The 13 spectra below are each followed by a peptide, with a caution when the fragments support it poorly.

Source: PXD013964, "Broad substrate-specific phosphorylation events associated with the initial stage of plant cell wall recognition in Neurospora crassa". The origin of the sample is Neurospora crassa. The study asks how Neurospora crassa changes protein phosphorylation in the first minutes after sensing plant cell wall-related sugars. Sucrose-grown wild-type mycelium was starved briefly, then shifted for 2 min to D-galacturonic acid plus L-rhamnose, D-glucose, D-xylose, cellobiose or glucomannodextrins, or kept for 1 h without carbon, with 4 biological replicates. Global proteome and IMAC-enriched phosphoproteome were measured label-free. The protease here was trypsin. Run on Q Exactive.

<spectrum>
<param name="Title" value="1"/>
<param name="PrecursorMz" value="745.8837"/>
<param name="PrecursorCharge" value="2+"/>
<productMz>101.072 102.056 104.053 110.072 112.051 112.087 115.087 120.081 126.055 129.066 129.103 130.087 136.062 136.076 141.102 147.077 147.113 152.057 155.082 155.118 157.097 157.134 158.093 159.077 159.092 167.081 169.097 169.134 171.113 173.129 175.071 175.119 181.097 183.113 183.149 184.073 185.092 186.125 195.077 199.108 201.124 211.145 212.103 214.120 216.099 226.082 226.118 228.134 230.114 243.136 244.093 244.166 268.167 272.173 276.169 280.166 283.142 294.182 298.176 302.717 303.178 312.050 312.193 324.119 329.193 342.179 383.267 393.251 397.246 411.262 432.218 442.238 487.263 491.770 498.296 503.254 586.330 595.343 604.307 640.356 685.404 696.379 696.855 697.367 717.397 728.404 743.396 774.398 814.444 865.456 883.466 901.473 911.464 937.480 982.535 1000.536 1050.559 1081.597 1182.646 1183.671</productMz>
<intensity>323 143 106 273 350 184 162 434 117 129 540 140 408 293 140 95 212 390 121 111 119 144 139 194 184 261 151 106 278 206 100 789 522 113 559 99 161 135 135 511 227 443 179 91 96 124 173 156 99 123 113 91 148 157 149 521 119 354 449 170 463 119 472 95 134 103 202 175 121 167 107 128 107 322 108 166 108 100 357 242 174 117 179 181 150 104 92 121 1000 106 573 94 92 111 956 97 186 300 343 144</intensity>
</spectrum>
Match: LPTVVS(+79.97)PITAEQR
Estimated confidence: secure, 99%
Also possible: n/a
Modified residues: phosphorylation on S6 | Protein's organism: Neurospora crassa | Measured neutral mass: 1489.753 Da
Annotation: 175.119 [y1+], 303.178 [y2+], 432.218 [y3+], 503.254 [y4+], 604.307 [y5+], 717.397 [y6+], 814.444 [y7+], 211.145 [b2+], 312.193 [b3+], 411.262 [b4+], 158.093 [y1-NH3+], 883.466 [y8-H3PO4+], 442.238 [y8-H3PO4++], 982.535 [y9-H3PO4+], 491.770 [y9-H3PO4++], 1081.597 [y10-H3PO4+], 1182.646 [y11-H3PO4+], 640.356 [y12-H3PO4++], 294.182 [b3-H2O+], 393.251 [b4-H2O+], 183.149 [a2+], 383.267 [a4+], 280.166 [int(PTV-H2O)], 298.176 [int(PTV)], 397.246 [int(PTVV)], 101.072 [imm(Q)], 102.056 [imm(E)], 112.087 [imm(R-NH3)]

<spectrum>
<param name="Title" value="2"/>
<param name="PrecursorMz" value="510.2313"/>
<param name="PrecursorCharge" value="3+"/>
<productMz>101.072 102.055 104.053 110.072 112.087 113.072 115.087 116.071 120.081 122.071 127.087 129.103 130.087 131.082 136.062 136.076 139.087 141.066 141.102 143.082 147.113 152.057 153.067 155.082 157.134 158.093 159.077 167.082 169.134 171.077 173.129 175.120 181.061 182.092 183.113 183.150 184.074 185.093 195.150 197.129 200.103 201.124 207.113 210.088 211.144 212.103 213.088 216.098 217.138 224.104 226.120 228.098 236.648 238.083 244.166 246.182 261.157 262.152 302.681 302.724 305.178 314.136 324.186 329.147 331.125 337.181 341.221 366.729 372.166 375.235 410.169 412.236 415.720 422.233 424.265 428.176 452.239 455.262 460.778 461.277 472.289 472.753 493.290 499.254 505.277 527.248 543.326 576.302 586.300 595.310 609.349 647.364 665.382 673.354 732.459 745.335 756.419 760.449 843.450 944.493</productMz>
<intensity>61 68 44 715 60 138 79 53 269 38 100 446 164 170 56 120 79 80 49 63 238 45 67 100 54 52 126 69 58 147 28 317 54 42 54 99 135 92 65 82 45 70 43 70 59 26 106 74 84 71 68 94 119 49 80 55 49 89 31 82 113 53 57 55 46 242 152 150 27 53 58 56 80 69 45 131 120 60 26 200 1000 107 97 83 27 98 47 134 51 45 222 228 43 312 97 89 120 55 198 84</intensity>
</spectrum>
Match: ASTGS(+79.97)TTSFHPLSR
Estimated confidence: favoured, 65%
Also possible: AST(+79.97)GSTTSFHPLSR [outside chance, 15%]; AS(+79.97)TGSTTSFHPLSR [outside chance, 10%]; ASTGST(+79.97)TSFHPLSR [outside chance, 5%]
Protein's organism: Neurospora crassa | Measured neutral mass: 1527.672 Da
Annotation for the first candidate: 175.120 [y1+], 262.152 [y2+], 375.235 [y3+], 472.289 [y4+], 236.648 [y4++], 609.349 [y5+], 305.178 [y5++], 756.419 [y6+], 843.450 [y7+], 422.233 [y7++], 944.493 [y8+], 472.753 [y8++], 159.077 [b2+], 158.093 [y1-NH3+], 455.262 [y4-NH3+], 586.300 [y11-H3PO4++], 141.066 [b2-H2O+], 131.082 [a2+], 372.166 [int(SFH)], 110.072 [imm(H)], 112.087 [imm(R-NH3)], 120.081 [imm(F)]

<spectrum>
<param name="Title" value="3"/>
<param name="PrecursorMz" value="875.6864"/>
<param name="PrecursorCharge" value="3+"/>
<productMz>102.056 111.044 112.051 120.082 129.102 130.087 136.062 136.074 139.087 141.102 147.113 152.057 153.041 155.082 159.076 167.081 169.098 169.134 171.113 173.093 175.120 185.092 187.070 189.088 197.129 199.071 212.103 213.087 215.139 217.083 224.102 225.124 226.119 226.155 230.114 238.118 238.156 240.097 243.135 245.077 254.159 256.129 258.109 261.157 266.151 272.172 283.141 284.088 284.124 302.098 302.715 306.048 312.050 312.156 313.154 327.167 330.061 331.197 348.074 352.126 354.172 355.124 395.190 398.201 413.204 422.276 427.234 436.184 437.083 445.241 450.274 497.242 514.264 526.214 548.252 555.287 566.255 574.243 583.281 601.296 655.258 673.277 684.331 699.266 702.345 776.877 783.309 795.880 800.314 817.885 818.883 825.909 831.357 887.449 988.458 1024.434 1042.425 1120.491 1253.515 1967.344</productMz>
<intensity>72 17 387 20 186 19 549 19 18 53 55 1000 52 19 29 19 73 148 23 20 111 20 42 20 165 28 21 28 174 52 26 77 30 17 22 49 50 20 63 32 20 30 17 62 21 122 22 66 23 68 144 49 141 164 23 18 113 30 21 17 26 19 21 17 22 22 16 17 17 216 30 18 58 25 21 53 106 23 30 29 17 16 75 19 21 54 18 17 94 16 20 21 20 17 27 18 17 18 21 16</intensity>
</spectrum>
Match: ELEGDEAGTGTPVDTS(+79.97)SVTSS(+79.97)PSNK
Estimated confidence: outside chance, 25%
Also possible: ELEGDEAGTGTPVDTSS(+79.97)VTSS(+79.97)PSNK [outside chance, 25%]; ELEGDEAGTGTPVDT(+79.97)SSVTSS(+79.97)PSNK [outside chance, 25%]; ELEGDEAGTGT(+79.97)PVDTSSVTSS(+79.97)PSNK [outside chance, 5%]
Protein's organism: Neurospora crassa | Measured neutral mass: 2624.037 Da
Annotation for the first candidate: 147.113 [y1+], 261.157 [y2+], 445.241 [y4+], 699.266 [y6+], 800.314 [y7+], 783.309 [y14++], 243.135 [b2+], 673.277 [b6+], 129.102 [y1-H2O+], 130.087 [y1-NH3+], 427.234 [y4-H2O+], 514.264 [y5-H3PO4+], 601.296 [y6-H3PO4+], 702.345 [y7-H3PO4+], 225.124 [b2-H2O+], 354.172 [b3-H2O+], 526.214 [b5-H2O+], 655.258 [b6-H2O+], 1042.425 [b11-H2O+], 102.056 [a1+], 215.139 [a2+]

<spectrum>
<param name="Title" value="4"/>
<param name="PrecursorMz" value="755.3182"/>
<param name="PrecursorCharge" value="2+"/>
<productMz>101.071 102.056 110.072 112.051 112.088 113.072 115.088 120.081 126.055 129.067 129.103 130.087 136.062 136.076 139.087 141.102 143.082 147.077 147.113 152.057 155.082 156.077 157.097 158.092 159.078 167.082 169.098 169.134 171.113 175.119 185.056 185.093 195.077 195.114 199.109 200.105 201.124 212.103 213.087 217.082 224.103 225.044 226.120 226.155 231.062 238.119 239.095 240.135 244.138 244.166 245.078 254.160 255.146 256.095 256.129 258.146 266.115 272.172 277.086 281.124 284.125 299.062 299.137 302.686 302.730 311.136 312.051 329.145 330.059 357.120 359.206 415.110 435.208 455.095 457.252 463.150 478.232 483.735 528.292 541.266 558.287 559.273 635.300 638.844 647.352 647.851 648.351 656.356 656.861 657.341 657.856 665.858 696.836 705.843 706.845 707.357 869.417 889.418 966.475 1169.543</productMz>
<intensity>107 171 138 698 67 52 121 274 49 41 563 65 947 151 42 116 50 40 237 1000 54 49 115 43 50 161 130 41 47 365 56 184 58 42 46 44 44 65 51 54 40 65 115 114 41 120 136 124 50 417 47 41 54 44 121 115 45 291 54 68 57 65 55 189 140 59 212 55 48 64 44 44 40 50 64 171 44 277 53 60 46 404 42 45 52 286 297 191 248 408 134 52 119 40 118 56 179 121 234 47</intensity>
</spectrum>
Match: QTS(+79.97)FPPDEAPGGAR
Estimated confidence: favoured, 80%
Also possible: QT(+79.97)SFPPDEAPGGAR [outside chance, 10%]
Protein's organism: Neurospora crassa | Measured neutral mass: 1508.622 Da
Annotation for the first candidate: 175.119 [y1+], 457.252 [y5+], 528.292 [y6+], 657.341 [y7+], 869.417 [y9+], 435.208 [y9++], 966.475 [y10+], 483.735 [y10++], 158.092 [y1-NH3+], 212.103 [b2-H2O+], 213.087 [b2-NH3+], 299.137 [b3-H3PO4+], 101.071 [a1+], 102.056 [imm(E)], 112.088 [imm(R-NH3)], 120.081 [imm(F)]

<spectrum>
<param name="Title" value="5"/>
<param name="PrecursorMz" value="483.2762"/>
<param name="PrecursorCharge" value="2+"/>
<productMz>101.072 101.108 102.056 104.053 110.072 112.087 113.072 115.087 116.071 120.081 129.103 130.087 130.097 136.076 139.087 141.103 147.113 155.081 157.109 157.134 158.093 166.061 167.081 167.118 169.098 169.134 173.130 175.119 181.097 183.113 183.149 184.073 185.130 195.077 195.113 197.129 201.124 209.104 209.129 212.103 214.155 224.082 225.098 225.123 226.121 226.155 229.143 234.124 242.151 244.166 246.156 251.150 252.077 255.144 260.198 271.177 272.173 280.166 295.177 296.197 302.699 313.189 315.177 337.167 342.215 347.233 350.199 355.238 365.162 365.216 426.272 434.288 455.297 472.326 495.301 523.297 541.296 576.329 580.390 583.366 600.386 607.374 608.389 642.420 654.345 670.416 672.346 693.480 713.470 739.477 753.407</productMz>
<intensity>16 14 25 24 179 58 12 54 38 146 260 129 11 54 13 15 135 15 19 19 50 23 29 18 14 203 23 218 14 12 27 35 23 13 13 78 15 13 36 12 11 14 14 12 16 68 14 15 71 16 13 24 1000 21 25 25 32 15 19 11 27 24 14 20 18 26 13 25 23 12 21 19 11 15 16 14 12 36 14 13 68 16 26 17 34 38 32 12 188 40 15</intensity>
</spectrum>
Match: KPSLLS(+79.97)LK
Estimated confidence: uncertain, 55%
Also possible: KPS(+79.97)LLSLK [outside chance, 35%]
Protein's organism: Neurospora crassa | Measured neutral mass: 964.538 Da
Annotation for the first candidate: 147.113 [y1+], 260.198 [y2+], 226.155 [b2+], 313.189 [b3+], 426.272 [b4+], 129.103 [y1-H2O+], 130.087 [y1-NH3+], 642.420 [y6-H3PO4+], 739.477 [y7-H3PO4+], 209.129 [b2-NH3+], 295.177 [b3-H2O+], 101.108 [a1+], 434.288 [precursor-H3PO4++]

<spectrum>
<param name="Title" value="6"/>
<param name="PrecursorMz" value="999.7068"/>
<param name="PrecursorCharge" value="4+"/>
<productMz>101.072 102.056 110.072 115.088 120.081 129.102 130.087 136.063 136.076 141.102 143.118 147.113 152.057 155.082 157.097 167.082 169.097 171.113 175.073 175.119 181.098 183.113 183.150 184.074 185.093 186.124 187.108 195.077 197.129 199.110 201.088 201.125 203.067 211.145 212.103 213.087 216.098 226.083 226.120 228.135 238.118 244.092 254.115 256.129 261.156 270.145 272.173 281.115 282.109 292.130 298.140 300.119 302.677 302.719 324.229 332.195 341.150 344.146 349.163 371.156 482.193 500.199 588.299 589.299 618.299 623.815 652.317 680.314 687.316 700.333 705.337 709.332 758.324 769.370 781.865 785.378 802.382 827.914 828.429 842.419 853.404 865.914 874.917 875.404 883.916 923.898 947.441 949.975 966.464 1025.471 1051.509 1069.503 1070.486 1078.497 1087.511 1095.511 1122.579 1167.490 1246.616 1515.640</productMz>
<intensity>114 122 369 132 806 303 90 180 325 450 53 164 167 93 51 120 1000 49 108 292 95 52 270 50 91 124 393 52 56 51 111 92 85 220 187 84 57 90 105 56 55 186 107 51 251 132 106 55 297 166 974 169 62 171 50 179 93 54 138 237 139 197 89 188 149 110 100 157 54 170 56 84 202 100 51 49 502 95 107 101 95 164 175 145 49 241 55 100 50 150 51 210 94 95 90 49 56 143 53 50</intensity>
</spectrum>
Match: DSPAEPILANNHTDQAAYQIPAYPNHPTS(+79.97)PSGGQGGSR
Estimated confidence: favoured, 80%
Also possible: DSPAEPILANNHTDQAAYQIPAYPNHPT(+79.97)SPSGGQGGSR [outside chance, 10%]
Protein's organism: Neurospora crassa | Measured neutral mass: 3994.798 Da
Annotation for the first candidate: 175.119 [y1+], 618.299 [y7+], 705.337 [y8+], 802.382 [y9+], 1167.490 [y12+], 1515.640 [y15+], 758.324 [y15++], 923.898 [y18++], 203.067 [b2+], 300.119 [b3+], 371.156 [b4+], 500.199 [b5+], 687.316 [y8-H2O+], 1069.503 [y12-H3PO4+], 709.332 [y15-H3PO4++], 874.917 [y18-H3PO4++], 282.109 [b3-H2O+], 482.193 [b5-H2O+], 175.073 [a2+], 238.118 [int(SPA-H2O)], 256.129 [int(SPA)], 298.140 [int(PAE)], 324.229 [int(PIL)], 349.163 [int(PNH)], 680.314 [int(PAYPNH)], 101.072 [imm(Q)], 102.056 [imm(E)], 110.072 [imm(H)], 136.076 [imm(Y)]

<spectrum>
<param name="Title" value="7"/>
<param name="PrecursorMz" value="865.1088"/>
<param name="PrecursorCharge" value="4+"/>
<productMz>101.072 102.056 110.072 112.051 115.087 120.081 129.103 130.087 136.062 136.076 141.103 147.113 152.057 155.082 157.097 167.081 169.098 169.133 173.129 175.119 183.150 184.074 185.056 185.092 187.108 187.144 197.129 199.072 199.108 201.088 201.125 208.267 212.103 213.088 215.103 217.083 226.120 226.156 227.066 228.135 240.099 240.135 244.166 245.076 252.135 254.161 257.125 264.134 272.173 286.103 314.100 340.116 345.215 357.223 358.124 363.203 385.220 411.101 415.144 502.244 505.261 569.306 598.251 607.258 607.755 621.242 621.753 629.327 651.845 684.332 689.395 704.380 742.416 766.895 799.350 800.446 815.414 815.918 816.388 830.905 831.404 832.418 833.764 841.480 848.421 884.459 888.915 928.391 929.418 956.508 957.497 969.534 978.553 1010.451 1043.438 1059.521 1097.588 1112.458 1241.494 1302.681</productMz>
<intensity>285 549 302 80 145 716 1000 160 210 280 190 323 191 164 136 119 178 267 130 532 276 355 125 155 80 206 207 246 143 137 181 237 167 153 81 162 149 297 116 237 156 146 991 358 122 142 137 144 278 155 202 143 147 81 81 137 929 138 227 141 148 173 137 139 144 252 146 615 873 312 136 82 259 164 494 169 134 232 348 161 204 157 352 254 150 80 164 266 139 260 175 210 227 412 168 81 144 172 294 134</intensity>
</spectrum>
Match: RVEPSDDEDS(+79.97)EVDEDENDPFADRNAVSTPK
Estimated confidence: probable, 90%
Also possible: n/a
Modified residues: phosphorylation on S10 | Protein's organism: Neurospora crassa | Measured neutral mass: 3456.406 Da
Annotation: 147.113 [y1+], 244.166 [y2+], 345.215 [y3+], 1302.681 [y12+], 651.845 [y12++], 830.905 [y15++], 1010.451 [y18++], 385.220 [b3+], 569.306 [b5+], 684.332 [b6+], 1043.438 [b9+], 129.103 [y1-H2O+], 130.087 [y1-NH3+], 226.156 [y2-H2O+], 120.081 [b2-NH3++], 1112.458 [b10-H3PO4+], 1241.494 [b11-H3PO4+], 357.223 [a3+], 415.144 [int(PSDD)], 102.056 [imm(E)], 831.404 [y15++ isotope]

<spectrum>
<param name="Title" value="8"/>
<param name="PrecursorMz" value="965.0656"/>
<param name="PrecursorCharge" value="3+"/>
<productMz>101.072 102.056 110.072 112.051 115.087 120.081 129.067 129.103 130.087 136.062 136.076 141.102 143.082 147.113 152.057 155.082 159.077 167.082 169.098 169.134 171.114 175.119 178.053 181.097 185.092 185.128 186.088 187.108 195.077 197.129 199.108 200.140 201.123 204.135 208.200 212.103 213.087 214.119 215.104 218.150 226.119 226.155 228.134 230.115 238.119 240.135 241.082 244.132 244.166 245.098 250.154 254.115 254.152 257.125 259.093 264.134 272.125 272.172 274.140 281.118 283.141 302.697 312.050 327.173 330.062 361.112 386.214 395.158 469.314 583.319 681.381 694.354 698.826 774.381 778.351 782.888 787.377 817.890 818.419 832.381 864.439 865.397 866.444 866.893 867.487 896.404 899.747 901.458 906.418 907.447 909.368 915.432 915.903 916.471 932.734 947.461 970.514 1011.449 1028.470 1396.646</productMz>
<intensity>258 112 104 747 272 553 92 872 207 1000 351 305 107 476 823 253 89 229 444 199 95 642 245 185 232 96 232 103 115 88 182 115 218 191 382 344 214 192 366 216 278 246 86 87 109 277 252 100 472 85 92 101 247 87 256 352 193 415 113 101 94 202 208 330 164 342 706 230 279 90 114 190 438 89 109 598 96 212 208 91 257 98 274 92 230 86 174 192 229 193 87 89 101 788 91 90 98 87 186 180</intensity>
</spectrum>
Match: TRS(+79.97)PDY(+79.97)QQQYESTRSPDYQNAAK
Estimated confidence: outside chance, 20%
Also possible: TRS(+79.97)PDYQQQY(+79.97)ESTRSPDYQNAAK [outside chance, 10%]; T(+79.97)RSPDY(+79.97)QQQYESTRSPDYQNAAK [outside chance, 5%]
Measured neutral mass: 2892.175 Da
Annotation for the first candidate: 147.113 [y1+], 218.150 [y2+], 694.354 [y6+], 906.418 [y8+], 129.103 [y1-H2O+], 130.087 [y1-NH3+], 200.140 [y2-H2O+], 201.123 [y2-NH3+], 327.173 [b3-H3PO4+], 101.072 [imm(Q)], 102.056 [imm(E)], 136.076 [imm(Y)]

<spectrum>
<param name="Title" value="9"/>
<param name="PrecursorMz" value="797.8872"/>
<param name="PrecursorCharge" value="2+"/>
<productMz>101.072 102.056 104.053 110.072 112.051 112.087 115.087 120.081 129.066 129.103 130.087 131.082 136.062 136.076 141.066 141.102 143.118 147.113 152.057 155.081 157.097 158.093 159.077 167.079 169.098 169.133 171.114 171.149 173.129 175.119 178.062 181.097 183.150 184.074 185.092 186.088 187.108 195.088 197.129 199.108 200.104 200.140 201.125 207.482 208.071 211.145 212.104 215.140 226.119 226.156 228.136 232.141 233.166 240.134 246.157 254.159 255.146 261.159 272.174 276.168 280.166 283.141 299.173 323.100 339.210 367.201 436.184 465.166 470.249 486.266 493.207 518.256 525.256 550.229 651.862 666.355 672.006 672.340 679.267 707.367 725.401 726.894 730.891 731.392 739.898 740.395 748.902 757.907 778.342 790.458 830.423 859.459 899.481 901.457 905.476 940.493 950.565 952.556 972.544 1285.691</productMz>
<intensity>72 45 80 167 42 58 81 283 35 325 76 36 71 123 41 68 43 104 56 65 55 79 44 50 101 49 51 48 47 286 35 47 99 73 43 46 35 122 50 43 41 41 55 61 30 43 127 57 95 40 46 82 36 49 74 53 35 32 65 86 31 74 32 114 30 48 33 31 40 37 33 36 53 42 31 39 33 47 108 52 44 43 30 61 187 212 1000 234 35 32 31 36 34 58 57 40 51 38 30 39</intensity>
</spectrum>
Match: GHSSRLS(+79.97)TTGSVLGR
Estimated confidence: uncertain, 40%
Also possible: GHSSRLSTTGS(+79.97)VLGR [outside chance, 20%]; GHSSRLST(+79.97)TGSVLGR [outside chance, 15%]; GHSSRLSTT(+79.97)GSVLGR [outside chance, 15%]
Protein's organism: Neurospora crassa | Measured neutral mass: 1593.760 Da
Annotation for the first candidate: 175.119 [y1+], 232.141 [y2+], 195.088 [b2+], 525.256 [b5+], 158.093 [y1-NH3+], 859.459 [y9-H3PO4+], 972.544 [y10-H3PO4+], 651.862 [y13-H3PO4++], 707.367 [b7-H3PO4+], 748.902 [precursor-H3PO4++], 110.072 [imm(H)], 112.087 [imm(R-NH3)]

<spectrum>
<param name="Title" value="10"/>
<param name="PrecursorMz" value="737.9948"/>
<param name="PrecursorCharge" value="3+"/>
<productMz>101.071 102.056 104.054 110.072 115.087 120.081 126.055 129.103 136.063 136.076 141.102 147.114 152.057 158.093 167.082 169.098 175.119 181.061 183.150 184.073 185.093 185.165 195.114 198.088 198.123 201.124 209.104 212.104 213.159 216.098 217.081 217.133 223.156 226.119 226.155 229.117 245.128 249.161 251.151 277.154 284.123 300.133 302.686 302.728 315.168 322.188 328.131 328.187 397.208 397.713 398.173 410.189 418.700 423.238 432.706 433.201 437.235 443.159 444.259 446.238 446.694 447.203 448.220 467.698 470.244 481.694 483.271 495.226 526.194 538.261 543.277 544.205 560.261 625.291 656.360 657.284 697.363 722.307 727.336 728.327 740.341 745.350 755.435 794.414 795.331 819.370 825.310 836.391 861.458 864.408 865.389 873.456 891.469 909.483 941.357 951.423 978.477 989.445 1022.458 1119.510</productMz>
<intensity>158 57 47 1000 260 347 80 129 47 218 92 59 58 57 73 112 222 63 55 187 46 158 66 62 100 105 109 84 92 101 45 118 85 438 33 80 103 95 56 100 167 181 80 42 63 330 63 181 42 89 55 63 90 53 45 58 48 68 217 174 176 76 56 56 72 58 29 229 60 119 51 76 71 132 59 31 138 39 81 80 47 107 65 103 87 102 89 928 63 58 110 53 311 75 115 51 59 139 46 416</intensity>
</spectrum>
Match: QSFDT(+79.97)LAHIPADPNSSEFR
Estimated confidence: probable, 85%
Also possible: QS(+79.97)FDTLAHIPADPNSSEFR [outside chance, 10%]
Modified residues: phosphorylation on T5 | Protein's organism: Neurospora crassa | Measured neutral mass: 2210.963 Da
Annotation for the first candidate: 175.119 [y1+], 322.188 [y2+], 226.119 [y3++], 538.261 [y4+], 625.291 [y5+], 836.391 [y7+], 418.700 [y7++], 951.423 [y8+], 1022.458 [y9+], 1119.510 [y10+], 560.261 [y10++], 216.098 [b2+], 158.093 [y1-NH3+], 722.307 [y6-NH3+], 819.370 [y7-NH3+], 410.189 [y7-NH3++], 467.698 [y8-NH3++], 198.088 [b2-H2O+], 745.350 [b7-H3PO4+], 825.310 [b7-H2O+], 481.694 [b8-H2O++], 728.327 [b13-H2O++], 101.071 [a1+], 141.102 [int(PA-CO)], 169.098 [int(PA)], 209.104 [int(AH)], 212.104 [int(PN)], 217.081 [int(SE)], 223.156 [int(HI-CO)], 251.151 [int(HI)], 284.123 [int(PAD)], 397.208 [int(IPAD)], 102.056 [imm(E)], 110.072 [imm(H)], 120.081 [imm(F)]

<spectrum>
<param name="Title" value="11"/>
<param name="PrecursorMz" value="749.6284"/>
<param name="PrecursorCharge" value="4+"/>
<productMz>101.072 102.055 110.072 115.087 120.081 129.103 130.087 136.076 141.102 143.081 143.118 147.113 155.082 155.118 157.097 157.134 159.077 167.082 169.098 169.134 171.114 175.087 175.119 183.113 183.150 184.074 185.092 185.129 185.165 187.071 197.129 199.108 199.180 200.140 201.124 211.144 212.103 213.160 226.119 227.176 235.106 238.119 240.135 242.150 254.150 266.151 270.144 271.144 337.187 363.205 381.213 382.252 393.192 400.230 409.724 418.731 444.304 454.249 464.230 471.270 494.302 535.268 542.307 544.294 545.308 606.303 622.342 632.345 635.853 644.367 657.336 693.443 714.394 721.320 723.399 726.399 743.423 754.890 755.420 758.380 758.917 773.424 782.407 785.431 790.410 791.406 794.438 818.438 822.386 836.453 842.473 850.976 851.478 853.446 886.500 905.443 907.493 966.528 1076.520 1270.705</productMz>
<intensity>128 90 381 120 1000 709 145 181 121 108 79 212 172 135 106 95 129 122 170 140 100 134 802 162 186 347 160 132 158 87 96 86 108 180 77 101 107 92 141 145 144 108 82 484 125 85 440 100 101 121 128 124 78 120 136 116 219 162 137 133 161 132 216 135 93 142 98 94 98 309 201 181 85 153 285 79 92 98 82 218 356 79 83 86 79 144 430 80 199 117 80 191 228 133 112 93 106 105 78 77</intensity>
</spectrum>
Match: KAS(+79.97)LPTIPIKAEGGEALVGNFTDAAAAM(+15.99)R
Estimated confidence: favoured, 70%
Also possible: KASLPT(+79.97)IPIKAEGGEALVGNFTDAAAAM(+15.99)R [outside chance, 20%]
Protein's organism: Neurospora crassa | Measured neutral mass: 2994.484 Da
Annotation for the first candidate: 175.119 [y1+], 393.192 [y3+], 464.230 [y4+], 535.268 [y5+], 606.303 [y6+], 822.386 [y8+], 200.140 [b2+], 184.074 [b3++], 791.406 [b7+], 400.230 [y4-CH4SO+], 471.270 [y5-CH4SO+], 542.307 [y6-CH4SO+], 657.336 [y7-CH4SO+], 758.380 [y8-CH4SO+], 1076.520 [y11-CH4SO+], 183.113 [b2-NH3+], 102.055 [imm(E)], 120.081 [imm(F)]

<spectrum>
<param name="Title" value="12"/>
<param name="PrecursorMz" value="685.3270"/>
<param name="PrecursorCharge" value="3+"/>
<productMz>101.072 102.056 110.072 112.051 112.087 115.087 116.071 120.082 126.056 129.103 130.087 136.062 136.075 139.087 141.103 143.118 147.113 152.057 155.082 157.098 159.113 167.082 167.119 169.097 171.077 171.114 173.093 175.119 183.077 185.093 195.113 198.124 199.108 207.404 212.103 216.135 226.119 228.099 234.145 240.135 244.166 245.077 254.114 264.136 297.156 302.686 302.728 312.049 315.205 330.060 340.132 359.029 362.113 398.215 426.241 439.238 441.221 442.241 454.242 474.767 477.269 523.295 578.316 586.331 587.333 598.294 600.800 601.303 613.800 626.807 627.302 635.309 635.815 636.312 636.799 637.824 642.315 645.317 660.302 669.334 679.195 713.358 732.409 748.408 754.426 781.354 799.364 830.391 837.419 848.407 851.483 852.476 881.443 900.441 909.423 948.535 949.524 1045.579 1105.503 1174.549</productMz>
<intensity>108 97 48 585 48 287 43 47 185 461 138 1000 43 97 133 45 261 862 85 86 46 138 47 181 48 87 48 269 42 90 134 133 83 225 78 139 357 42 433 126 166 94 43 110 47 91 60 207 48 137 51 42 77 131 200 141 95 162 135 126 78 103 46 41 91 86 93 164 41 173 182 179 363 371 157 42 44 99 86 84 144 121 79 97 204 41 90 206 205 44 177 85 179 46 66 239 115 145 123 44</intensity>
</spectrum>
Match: S(+79.97)SSKEQANPPPPPAAATAPR
Estimated confidence: favoured, 65%
Also possible: SS(+79.97)SKEQANPPPPPAAATAPR [outside chance, 15%]; SSS(+79.97)KEQANPPPPPAAATAPR [outside chance, 10%]
Protein's organism: Neurospora crassa | Measured neutral mass: 2052.959 Da
Annotation for the first candidate: 175.119 [y1+], 586.331 [y6+], 754.426 [y8+], 851.483 [y9+], 426.241 [y9++], 948.535 [y10+], 474.767 [y10++], 1045.579 [y11+], 523.295 [y11++], 101.072 [imm(Q)], 102.056 [imm(E)], 112.087 [imm(R-NH3)]

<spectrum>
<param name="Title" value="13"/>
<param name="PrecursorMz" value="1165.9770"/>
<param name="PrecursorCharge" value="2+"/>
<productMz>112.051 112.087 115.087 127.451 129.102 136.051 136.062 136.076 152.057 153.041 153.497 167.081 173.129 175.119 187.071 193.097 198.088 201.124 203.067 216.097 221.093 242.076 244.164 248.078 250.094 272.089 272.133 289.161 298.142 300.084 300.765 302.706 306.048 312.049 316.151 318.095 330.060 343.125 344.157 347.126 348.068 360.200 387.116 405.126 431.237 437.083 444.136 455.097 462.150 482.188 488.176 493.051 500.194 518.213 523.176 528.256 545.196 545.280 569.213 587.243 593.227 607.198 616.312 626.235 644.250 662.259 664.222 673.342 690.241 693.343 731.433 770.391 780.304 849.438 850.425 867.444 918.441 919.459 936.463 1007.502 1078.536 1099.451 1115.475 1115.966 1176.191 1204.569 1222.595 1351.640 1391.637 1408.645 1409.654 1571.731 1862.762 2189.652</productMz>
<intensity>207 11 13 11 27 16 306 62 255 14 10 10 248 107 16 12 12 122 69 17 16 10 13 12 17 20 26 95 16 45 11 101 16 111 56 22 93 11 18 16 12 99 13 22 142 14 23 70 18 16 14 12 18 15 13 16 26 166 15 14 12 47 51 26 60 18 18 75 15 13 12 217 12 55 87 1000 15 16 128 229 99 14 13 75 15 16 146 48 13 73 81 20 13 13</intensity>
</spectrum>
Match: TVDSDSGYGEGSAAS(+79.97)PPGANAANR
Estimated confidence: secure, 99%
Also possible: n/a
Modified residues: phosphorylation on S15 | Protein's organism: Neurospora crassa | Measured neutral mass: 2329.939 Da
Annotation: 175.119 [y1+], 289.161 [y2+], 360.200 [y3+], 431.237 [y4+], 545.280 [y5+], 616.312 [y6+], 673.342 [y7+], 770.391 [y8+], 867.444 [y9+], 201.124 [b2+], 316.151 [b3+], 518.213 [b5+], 662.259 [b7+], 272.133 [y2-NH3+], 528.256 [y5-NH3+], 850.425 [y9-NH3+], 936.463 [y10-H3PO4+], 1007.502 [y11-H3PO4+], 1078.536 [y12-H3PO4+], 1222.595 [y14-H3PO4+], 1351.640 [y15-H3PO4+], 1571.731 [y17-H3PO4+], 298.142 [b3-H2O+], 500.194 [b5-H2O+], 644.250 [b7-H2O+], 173.129 [a2+], 187.071 [int(GE)], 193.097 [int(GY-CO)], 198.088 [int(GSA-H2O)], 203.067 [int(DS)], 216.097 [int(GSA)], 221.093 [int(GY)], 300.084 [int(DSD-H2O)], 318.095 [int(DSD)], 405.126 [int(DSDS)], 112.087 [imm(R-NH3)], 136.076 [imm(Y)]